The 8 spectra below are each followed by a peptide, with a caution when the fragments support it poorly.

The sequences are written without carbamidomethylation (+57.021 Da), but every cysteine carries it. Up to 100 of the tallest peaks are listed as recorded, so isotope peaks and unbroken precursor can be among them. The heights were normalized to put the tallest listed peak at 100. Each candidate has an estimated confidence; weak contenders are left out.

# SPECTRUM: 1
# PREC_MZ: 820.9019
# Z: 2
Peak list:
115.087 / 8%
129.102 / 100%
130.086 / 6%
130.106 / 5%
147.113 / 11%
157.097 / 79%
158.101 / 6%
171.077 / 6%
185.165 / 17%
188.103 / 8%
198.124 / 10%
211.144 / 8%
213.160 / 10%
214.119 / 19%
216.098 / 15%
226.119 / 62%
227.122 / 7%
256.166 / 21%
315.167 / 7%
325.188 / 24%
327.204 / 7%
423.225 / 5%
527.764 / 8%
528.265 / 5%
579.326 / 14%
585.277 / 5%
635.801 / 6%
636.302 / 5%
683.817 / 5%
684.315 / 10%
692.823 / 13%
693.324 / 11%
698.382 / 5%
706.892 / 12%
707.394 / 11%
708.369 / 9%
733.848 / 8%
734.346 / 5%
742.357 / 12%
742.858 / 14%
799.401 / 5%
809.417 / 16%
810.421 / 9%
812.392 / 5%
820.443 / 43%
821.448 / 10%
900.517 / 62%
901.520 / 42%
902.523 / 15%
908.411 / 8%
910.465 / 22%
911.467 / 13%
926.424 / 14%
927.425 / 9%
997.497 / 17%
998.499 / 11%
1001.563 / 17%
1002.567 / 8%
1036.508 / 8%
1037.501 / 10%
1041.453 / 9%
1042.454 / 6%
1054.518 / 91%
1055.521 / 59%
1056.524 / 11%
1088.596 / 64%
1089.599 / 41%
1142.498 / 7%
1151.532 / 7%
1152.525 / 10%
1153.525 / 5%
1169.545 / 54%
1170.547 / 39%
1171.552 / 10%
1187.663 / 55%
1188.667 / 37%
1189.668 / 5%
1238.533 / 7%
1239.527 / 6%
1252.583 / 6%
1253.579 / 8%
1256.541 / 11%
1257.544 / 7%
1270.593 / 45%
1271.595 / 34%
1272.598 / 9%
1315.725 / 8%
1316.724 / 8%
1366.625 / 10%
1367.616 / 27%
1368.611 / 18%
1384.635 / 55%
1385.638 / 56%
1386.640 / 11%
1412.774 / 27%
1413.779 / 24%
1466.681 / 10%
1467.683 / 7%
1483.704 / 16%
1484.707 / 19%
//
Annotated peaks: 129.102 is y1-H2O | 130.086 is y1-NH3 | 130.106 is y1-H2O isotope | 147.113 is y1 | 315.167 is internal-VNT | 423.225 is y3 | 527.764 is y9^2+ | 528.265 is y9^2+ isotope | 579.326 is y4 | 635.801 is y11^2+ | 636.302 is y11^2+ isotope | 683.817 is y12-H2O^2+ | 684.315 is y12-NH3^2+ | 692.823 is y12^2+ | 693.324 is y12^2+ isotope | 708.369 is y5 | 733.848 is y13-NH3^2+ | 734.346 is y13-NH3^2+ isotope | 742.357 is y13^2+ | 742.858 is y13^2+ isotope | 809.417 is y6 | 810.421 is y6 isotope | 910.465 is y7 | 911.467 is y7 isotope | 997.497 is y8 | 998.499 is y8 isotope | 1036.508 is y9-H2O | 1037.501 is y9-NH3 | 1054.518 is y9 | 1055.521 is y9 isotope | 1056.524 is y9 2nd isotope | 1151.532 is y10-H2O | 1152.525 is y10-NH3 | 1153.525 is y10-NH3 isotope | 1169.545 is y10 | 1170.547 is y10 isotope | 1171.552 is y10 2nd isotope | 1252.583 is y11-H2O | 1253.579 is y11-H2O isotope | 1270.593 is y11 | 1271.595 is y11 isotope | 1272.598 is y11 2nd isotope | 1366.625 is y12-H2O | 1367.616 is y12-NH3 | 1368.611 is y12-NH3 isotope | 1384.635 is y12 | 1385.638 is y12 isotope | 1386.640 is y12 2nd isotope | 1466.681 is y13-NH3 | 1467.683 is y13-NH3 isotope | 1483.704 is y13 | 1484.707 is y13 isotope
Peptide candidates: {"(+42.01)-IVNTDGSTTERFEK isolated at M+2": "99%"}

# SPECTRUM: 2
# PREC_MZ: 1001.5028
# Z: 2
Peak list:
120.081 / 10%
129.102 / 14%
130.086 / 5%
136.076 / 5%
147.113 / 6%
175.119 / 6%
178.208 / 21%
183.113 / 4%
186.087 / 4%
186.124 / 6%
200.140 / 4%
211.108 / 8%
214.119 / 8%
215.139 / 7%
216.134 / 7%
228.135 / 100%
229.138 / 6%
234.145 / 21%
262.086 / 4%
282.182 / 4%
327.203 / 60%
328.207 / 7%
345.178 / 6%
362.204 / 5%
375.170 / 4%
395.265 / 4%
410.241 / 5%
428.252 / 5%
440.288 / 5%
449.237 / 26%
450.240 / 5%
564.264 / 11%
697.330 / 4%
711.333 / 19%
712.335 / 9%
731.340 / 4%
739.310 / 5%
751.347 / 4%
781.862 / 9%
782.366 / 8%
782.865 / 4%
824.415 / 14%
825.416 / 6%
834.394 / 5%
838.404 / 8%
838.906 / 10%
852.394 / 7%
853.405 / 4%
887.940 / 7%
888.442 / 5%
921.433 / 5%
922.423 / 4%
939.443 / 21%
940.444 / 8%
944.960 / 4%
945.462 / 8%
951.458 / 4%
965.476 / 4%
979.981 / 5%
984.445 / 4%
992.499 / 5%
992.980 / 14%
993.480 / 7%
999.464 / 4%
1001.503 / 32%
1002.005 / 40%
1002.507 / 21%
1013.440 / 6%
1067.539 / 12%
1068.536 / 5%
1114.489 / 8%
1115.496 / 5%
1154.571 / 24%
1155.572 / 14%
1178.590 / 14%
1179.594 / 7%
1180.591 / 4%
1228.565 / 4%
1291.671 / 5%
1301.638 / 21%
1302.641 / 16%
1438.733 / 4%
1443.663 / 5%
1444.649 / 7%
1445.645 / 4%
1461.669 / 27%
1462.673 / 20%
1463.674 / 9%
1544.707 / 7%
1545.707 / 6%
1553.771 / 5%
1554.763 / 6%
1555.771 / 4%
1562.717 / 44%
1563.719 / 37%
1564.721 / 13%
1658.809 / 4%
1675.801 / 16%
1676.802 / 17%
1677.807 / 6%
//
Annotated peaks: 120.081 is imm F | 129.102 is y1-H2O | 130.086 is y1-NH3 | 147.113 is y1 | 186.124 is internal-NV-CO | 200.140 is a2 | 211.108 is b2-NH3 | 214.119 is internal-NV | 215.139 is internal-LT | 216.134 is y2-H2O | 228.135 is b2 | 229.138 is b2 isotope | 234.145 is y2 | 262.086 is internal-TC | 327.203 is b3 | 328.207 is b3 isotope | 345.178 is y3-NH3 | 362.204 is y3 | 375.170 is internal-LTC | 428.252 is internal-NVLT | 440.288 is b4 | 449.237 is y4 | 450.240 is y4 isotope | 564.264 is y5 | 711.333 is y6 | 712.335 is y6 isotope | 731.340 is y12^2+ | 781.862 is y13^2+ | 782.366 is y13^2+ isotope | 782.865 is y13^2+ 2nd isotope | 824.415 is y7 | 825.416 is y7 isotope | 838.404 is y14^2+ | 838.906 is y14^2+ isotope | 887.940 is y15^2+ | 888.442 is y15^2+ isotope | 921.433 is y8-H2O | 922.423 is y8-NH3 | 939.443 is y8 | 940.444 is y8 isotope | 944.960 is y16^2+ | 945.462 is y16^2+ isotope | 992.499 is precursor-H2O^2+ | 1001.503 is precursor^2+ | 1002.005 is precursor^2+ isotope | 1002.507 is precursor^2+ 2nd isotope | 1067.539 is y9 | 1068.536 is y9 isotope | 1154.571 is y10 | 1155.572 is y10 isotope | 1178.590 is b10 | 1179.594 is b10 isotope | 1180.591 is b10 2nd isotope | 1291.671 is b11 | 1301.638 is y11 | 1302.641 is y11 isotope | 1438.733 is b12 | 1443.663 is y12-H2O | 1444.649 is y12-NH3 | 1445.645 is y12-NH3 isotope | 1461.669 is y12 | 1462.673 is y12 isotope | 1463.674 is y12 2nd isotope | 1544.707 is y13-H2O | 1545.707 is y13-H2O isotope | 1553.771 is b13 | 1554.763 is b13 isotope | 1555.771 is b13 2nd isotope | 1562.717 is y13 | 1563.719 is y13 isotope | 1564.721 is y13 2nd isotope | 1675.801 is y14 | 1676.802 is y14 isotope | 1677.807 is y14 2nd isotope
Peptide candidates: {"LNVLTCFSKDIFDSQSK": "99%"}
Error: +1.7 ppm

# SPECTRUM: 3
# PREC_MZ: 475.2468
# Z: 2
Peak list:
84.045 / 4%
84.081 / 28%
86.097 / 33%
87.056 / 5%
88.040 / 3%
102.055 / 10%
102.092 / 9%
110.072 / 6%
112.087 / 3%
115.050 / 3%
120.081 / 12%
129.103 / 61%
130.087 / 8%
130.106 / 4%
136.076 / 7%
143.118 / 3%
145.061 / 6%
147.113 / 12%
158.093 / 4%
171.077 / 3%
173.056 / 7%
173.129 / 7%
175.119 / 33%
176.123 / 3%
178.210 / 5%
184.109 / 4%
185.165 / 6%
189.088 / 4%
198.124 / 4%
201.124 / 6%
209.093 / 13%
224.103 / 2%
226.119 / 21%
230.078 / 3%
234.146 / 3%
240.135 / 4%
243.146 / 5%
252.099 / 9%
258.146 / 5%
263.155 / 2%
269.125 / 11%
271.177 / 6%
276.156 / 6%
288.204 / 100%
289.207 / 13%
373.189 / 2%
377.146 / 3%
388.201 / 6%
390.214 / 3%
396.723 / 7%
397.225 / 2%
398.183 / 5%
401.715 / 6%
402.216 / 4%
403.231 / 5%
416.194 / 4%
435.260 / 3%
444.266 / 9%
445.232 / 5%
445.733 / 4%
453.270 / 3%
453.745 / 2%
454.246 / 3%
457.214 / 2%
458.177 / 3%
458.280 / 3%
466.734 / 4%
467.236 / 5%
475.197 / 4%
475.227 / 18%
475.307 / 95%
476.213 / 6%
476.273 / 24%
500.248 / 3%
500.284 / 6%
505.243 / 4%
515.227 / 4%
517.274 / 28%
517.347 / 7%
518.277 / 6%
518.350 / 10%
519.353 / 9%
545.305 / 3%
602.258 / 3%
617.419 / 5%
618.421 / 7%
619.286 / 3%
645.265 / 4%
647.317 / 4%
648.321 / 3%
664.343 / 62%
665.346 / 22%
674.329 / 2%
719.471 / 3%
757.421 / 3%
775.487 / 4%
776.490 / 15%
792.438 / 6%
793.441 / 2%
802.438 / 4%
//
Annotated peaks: 84.081 is imm K-NH3 | 86.097 is imm L/I | 87.056 is imm N | 88.040 is imm D | 112.087 is imm R-NH3 | 120.081 is imm F | 158.093 is y1-NH3 | 175.119 is y1 | 176.123 is y1 isotope | 230.078 is internal-ND | 258.146 is a2 | 271.177 is y2-NH3 | 288.204 is y2 | 289.207 is y2 isotope | 377.146 is internal-FND | 390.214 is internal-KFN | 396.723 is y6^2+ | 397.225 is y6^2+ isotope | 403.231 is y3 | 466.734 is precursor-NH3^2+ | 500.248 is y4-NH3 | 505.243 is internal-KFND | 517.274 is y4 | 518.277 is y4 isotope | 647.317 is y5-NH3 | 648.321 is y5-NH3 isotope | 664.343 is y5 | 665.346 is y5 isotope | 792.438 is y6 | 793.441 is y6 isotope
Peptide candidates: {"(+42.01)-N(+0.98)KFNDIR": "80%", "(+42.01)-NKFNDIR isolated at M+1": "10%"}

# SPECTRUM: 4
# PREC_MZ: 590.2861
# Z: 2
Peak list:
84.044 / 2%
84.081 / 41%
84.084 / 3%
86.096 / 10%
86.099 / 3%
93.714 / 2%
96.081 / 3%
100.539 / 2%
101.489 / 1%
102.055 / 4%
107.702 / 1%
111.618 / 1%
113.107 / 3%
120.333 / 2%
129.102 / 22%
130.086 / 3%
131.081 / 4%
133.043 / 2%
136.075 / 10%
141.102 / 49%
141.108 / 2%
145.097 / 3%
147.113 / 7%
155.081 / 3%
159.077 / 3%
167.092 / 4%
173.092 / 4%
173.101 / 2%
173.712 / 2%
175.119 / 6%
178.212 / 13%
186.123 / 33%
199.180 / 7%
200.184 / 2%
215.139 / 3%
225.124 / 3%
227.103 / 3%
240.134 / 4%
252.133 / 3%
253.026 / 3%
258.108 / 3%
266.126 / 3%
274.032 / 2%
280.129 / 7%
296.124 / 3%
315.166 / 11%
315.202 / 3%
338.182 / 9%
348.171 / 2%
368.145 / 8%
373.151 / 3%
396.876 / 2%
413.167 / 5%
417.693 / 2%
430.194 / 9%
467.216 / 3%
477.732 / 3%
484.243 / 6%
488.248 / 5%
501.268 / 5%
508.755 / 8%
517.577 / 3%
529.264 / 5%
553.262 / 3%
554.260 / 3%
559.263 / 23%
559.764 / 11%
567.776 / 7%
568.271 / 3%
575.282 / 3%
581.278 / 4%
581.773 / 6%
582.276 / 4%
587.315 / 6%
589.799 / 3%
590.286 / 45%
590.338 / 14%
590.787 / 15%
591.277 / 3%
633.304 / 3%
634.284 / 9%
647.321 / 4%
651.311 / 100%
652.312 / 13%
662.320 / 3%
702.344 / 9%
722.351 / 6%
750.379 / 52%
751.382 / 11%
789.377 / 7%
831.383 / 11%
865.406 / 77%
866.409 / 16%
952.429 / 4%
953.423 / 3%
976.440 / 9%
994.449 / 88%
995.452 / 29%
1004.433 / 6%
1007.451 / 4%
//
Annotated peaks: no assignments
Peptide candidates: none found

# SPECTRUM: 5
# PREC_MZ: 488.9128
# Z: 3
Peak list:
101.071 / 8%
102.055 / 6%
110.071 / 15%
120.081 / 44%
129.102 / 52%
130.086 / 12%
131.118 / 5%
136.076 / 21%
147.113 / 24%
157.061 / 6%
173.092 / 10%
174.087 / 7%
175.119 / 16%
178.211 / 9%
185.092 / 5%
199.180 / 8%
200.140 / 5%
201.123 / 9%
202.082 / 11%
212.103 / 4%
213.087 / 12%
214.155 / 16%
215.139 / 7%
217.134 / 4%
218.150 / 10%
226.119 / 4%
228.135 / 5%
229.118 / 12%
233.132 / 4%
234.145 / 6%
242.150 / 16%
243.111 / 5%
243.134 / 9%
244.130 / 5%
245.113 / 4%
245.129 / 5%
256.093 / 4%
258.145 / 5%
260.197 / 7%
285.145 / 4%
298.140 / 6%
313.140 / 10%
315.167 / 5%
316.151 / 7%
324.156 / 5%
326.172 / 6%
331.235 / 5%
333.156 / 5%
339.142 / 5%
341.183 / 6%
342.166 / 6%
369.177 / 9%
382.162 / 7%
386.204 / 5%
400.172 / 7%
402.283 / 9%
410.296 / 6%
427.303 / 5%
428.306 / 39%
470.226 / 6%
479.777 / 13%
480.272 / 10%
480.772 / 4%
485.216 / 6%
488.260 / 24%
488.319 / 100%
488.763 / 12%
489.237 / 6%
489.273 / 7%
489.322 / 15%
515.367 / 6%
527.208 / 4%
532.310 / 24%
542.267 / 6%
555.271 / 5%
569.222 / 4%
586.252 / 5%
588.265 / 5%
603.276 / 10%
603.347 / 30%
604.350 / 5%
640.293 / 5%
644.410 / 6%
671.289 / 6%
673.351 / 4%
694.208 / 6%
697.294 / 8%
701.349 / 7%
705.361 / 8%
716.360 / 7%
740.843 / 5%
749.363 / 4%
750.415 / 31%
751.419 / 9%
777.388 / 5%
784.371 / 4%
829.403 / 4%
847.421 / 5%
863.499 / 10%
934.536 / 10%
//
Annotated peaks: no assignments
Peptide candidates: unidentified

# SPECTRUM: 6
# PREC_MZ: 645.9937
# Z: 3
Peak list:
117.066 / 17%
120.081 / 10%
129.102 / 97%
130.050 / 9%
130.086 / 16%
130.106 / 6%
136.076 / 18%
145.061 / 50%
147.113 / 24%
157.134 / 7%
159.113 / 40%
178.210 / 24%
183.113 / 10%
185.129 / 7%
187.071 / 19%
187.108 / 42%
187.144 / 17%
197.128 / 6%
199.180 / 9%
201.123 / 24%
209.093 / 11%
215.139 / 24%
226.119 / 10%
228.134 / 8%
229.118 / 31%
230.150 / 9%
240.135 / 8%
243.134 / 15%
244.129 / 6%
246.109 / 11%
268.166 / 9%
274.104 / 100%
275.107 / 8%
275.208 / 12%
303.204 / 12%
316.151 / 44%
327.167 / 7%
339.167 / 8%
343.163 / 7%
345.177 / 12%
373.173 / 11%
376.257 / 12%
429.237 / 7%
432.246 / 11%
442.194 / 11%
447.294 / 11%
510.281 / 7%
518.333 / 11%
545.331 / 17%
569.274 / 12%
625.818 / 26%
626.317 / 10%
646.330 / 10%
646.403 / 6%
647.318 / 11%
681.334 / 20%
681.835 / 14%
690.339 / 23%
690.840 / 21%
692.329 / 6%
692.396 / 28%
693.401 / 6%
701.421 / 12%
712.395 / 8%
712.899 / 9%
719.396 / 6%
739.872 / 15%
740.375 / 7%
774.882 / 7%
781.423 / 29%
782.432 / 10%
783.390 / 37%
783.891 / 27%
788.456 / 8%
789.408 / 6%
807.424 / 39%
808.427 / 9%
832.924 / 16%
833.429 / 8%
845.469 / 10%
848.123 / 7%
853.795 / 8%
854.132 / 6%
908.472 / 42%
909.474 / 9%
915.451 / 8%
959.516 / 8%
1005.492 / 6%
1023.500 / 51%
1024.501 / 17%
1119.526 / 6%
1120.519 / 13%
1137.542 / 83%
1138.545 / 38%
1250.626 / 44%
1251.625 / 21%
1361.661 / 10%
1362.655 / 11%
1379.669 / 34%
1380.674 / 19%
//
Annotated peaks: no assignments
Peptide candidates: unknown

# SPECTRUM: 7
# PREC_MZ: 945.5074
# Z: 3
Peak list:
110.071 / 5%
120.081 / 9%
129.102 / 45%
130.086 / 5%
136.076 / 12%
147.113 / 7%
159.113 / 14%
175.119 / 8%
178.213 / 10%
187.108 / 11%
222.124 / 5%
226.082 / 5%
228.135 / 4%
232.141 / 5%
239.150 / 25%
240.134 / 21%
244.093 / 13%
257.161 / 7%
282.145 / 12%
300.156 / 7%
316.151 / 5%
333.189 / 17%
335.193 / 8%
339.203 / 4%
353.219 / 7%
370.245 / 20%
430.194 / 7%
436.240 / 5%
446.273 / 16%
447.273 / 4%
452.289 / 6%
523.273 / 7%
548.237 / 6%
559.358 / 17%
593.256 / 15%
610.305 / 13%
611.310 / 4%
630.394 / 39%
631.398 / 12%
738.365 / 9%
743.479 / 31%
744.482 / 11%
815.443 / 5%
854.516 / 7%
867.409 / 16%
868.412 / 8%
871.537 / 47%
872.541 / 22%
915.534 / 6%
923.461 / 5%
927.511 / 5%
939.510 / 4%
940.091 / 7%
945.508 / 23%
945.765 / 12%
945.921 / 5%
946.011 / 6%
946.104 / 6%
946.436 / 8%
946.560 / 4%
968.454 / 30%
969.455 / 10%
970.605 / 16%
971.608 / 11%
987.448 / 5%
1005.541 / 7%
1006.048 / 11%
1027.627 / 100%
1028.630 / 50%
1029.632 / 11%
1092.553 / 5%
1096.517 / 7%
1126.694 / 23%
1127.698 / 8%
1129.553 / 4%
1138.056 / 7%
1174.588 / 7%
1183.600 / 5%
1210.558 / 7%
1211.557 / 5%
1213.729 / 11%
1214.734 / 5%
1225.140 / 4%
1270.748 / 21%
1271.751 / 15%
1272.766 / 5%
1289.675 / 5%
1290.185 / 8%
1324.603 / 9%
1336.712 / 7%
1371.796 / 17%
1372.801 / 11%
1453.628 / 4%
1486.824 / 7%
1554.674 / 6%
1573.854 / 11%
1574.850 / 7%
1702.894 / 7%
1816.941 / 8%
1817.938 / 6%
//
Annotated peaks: 120.081 is b2-H2O^2+ | 159.113 is internal-VS-CO | 175.119 is y1 | 187.108 is internal-VS | 226.082 is internal-NE-H2O | 228.135 is internal-VQ | 232.141 is y2 | 239.150 is b2-H2O | 240.134 is b2-NH3 | 244.093 is internal-NE | 257.161 is b2 | 316.151 is internal-VSE | 333.189 is y3 | 353.219 is b3-NH3 | 370.245 is b3 | 436.240 is b8-H2O^2+ | 446.273 is y4 | 447.273 is y4 isotope | 452.289 is b4-NH3 | 559.358 is y5 | 630.394 is y6 | 631.398 is y6 isotope | 743.479 is y7 | 744.482 is y7 isotope | 854.516 is y8-NH3 | 871.537 is y8 | 872.541 is y8 isotope | 923.461 is b18-H2O^2+ | 970.605 is y9 | 971.608 is y9 isotope | 1027.627 is y10 | 1028.630 is y10 isotope | 1029.632 is y10 2nd isotope | 1126.694 is y11 | 1127.698 is y11 isotope | 1174.588 is y23-NH3^2+ | 1213.729 is y12 | 1214.734 is y12 isotope | 1270.748 is y13 | 1271.751 is y13 isotope | 1272.766 is y13 2nd isotope | 1371.796 is y14 | 1372.801 is y14 isotope | 1486.824 is y15 | 1573.854 is y16 | 1574.850 is y16 isotope | 1702.894 is y17 | 1816.941 is y18 | 1817.938 is y18 isotope
Peptide candidates: {"QKIVSEFGKNESDTGSVGVQIALITGR isolated at M+1": "80%", "QKIVSEFGKN(+0.98)ESDTGSVGVQIALITGR": "5%"}

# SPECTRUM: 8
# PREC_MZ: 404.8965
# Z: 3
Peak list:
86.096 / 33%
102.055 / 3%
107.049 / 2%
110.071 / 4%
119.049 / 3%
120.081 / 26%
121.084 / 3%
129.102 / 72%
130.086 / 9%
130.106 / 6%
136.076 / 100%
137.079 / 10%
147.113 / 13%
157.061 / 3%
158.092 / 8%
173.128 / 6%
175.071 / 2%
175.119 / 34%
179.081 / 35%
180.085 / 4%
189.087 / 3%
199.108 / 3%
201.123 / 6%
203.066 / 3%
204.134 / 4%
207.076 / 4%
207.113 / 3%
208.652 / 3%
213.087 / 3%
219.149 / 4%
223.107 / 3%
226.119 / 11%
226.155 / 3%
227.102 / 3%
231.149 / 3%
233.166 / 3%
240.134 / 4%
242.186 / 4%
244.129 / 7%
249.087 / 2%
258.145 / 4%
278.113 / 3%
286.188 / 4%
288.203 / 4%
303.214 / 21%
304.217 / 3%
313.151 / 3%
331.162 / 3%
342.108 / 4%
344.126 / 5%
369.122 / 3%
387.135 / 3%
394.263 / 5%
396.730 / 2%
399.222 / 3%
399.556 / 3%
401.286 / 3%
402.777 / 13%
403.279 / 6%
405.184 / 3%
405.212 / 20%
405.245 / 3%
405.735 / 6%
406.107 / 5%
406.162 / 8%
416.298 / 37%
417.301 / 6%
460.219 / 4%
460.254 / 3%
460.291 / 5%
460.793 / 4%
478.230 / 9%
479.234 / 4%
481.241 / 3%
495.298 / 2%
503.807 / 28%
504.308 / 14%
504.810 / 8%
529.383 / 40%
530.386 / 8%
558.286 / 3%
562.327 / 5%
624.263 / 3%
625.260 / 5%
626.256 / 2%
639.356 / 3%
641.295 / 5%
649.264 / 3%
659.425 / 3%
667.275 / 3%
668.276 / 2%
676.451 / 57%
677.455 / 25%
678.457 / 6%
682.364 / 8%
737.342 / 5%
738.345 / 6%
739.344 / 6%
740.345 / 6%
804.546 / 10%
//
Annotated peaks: 86.096 is imm L/I | 120.081 is imm F | 121.084 is imm F isotope | 136.076 is imm Y | 137.079 is imm Y isotope | 158.092 is y1-NH3 | 175.071 is internal-SD-CO | 175.119 is y1 | 203.066 is internal-SD | 208.652 is y3^2+ | 242.186 is internal-IK | 244.129 is internal-DK | 286.188 is y2-NH3 | 303.214 is y2 | 304.217 is y2 isotope | 313.151 is internal-SDK-H2O | 331.162 is internal-SDK | 394.263 is y6-NH3^2+ | 402.777 is y6^2+ | 403.279 is y6^2+ isotope | 416.298 is y3 | 417.301 is y3 isotope | 460.291 is y7^2+ | 460.793 is y7^2+ isotope | 478.230 is internal-SDKF | 479.234 is internal-SDKF isotope | 495.298 is y8-NH3^2+ | 503.807 is y8^2+ | 504.308 is y8^2+ isotope | 504.810 is y8^2+ 2nd isotope | 529.383 is y4 | 530.386 is y4 isotope | 659.425 is y5-NH3 | 676.451 is y5 | 677.455 is y5 isotope | 678.457 is y5 2nd isotope | 804.546 is y6
Peptide candidates: {"(+42.01)-YSDKFIIKR isolated at M+1": "90%"}

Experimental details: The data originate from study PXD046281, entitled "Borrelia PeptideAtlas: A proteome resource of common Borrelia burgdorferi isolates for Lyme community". Species of origin: Borreliella burgdorferi.